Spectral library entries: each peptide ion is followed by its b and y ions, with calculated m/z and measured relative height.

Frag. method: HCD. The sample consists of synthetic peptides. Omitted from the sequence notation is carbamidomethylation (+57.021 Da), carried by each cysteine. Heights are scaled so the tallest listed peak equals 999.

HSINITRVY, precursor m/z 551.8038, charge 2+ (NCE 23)
182.081|75(y1)  225.098|850(b2)  281.150|27(y2)  338.182|199(b3)  411.733|212(b7²⁺)  437.251|55(y3)
452.225|61(b4)  461.267|500(b8²⁺)  538.298|208(y4)  565.309|140(b5)  651.382|121(y5)  666.357|36(b6)
765.425|501(y6)  878.509|958(y7)  965.541|999(y8)

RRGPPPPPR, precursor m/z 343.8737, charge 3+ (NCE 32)
157.108|122(b2²⁺)  175.119|549(y1)  185.619|142(b3²⁺)  234.146|459(b4²⁺)  272.172|218(y2)  282.672|643(b5²⁺)
331.198|396(b6²⁺)  369.224|614(y3)  370.231|125(b3)  379.725|120(b7²⁺)  437.256|99(y8²⁺)  466.277|999(y4)
467.284|177(b4)  563.330|411(y5)  564.336|114(b5)  660.383|151(y6)  717.404|95(y7)

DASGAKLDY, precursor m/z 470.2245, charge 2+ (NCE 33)
182.081|606(y1)  187.071|999(b2)  274.103|98(b3)  297.108|172(y2)  331.125|46(b4)  377.193|36(y7²⁺)
379.688|13(b8²⁺)  402.162|78(b5)  410.192|37(y3)  530.257|7(b6)  538.287|322(y4)  609.324|190(y5)
643.341|87(b7)  666.346|324(y6)  753.378|483(y7)  758.368|138(b8)

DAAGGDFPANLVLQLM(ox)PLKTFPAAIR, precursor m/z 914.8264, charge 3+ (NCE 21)
175.119|40(y1)  187.071|252(b2)  258.108|201(b3)  315.130|130(b4)  372.151|113(b5)  487.178|206(b6)
527.330|23(y5)  557.343|51(y10²⁺)  630.860|37(y11²⁺)  634.247|349(b7)  674.398|35(y6)  687.402|62(y12²⁺)
751.432|67(y13²⁺)  807.974|111(y14²⁺)  857.508|93(y15²⁺)  914.050|37(y16²⁺)  971.071|47(y17²⁺)  1006.590|64(y18²⁺)
1055.116|999(y19²⁺)  1108.575|73(b21²⁺)  1128.651|208(y20²⁺)  1186.164|109(y21²⁺)  1214.675|115(y22²⁺)  1243.185|229(y23²⁺)
1278.704|40(y24²⁺)

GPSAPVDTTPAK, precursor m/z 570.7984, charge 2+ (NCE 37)
147.113|156(y1)  155.081|430(b2)  218.150|95(y2)  242.114|482(b3)  313.151|96(b4)  315.203|999(y3)
414.727|171(y8²⁺)  416.250|174(y4)  450.245|17(y9²⁺)  517.298|214(y5)  542.288|8(y11²⁺)  632.325|255(y6)
731.393|152(y7)  828.446|832(y8)  899.483|98(y9)  986.515|150(y10)

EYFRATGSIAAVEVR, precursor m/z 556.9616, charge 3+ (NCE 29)
175.119|112(y1)  251.653|83(y4²⁺)  274.187|293(y2)  287.171|32(y5²⁺)  293.113|26(b2)  322.690|41(y6²⁺)
379.232|16(y7²⁺)  384.687|4(b6²⁺)  403.230|366(y3)  413.198|7(b7²⁺)  456.714|56(b8²⁺)  502.298|590(y4)
513.256|22(b9²⁺)  537.301|7(y11²⁺)  548.775|34(b10²⁺)  573.336|935(y5)  584.293|6(b11²⁺)  596.283|12(b4)
615.352|26(y12²⁺)  644.373|999(y6)  667.320|11(b5)  688.886|184(y13²⁺)  757.457|61(y7)  768.367|19(b6)
770.418|34(y14²⁺)  825.389|28(b7)  844.489|11(y8)  901.510|26(y9)  912.421|344(b8)  1025.505|131(b9)
1096.542|37(b10)  1167.579|27(b11)

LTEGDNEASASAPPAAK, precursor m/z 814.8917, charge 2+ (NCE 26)
147.113|43(y1)  215.139|102(b2)  218.150|58(y2)  289.187|18(y3)  344.182|19(b3)  386.240|123(y4)
483.293|999(y5)  516.230|76(b5)  554.330|145(y6)  630.273|32(b6)  641.362|226(y7)  707.826|114(y15²⁺)
712.399|208(y8)  758.350|89(y16²⁺)  759.316|101(b7)  799.431|374(y9)  830.353|47(b8)  870.468|369(y10)
917.385|37(b9)  988.422|26(b10)  999.511|127(y11)  1075.454|22(b11)  1113.553|98(y12)  1146.491|58(b12)
1228.580|40(y13)  1285.602|156(y14)  1414.645|53(y15)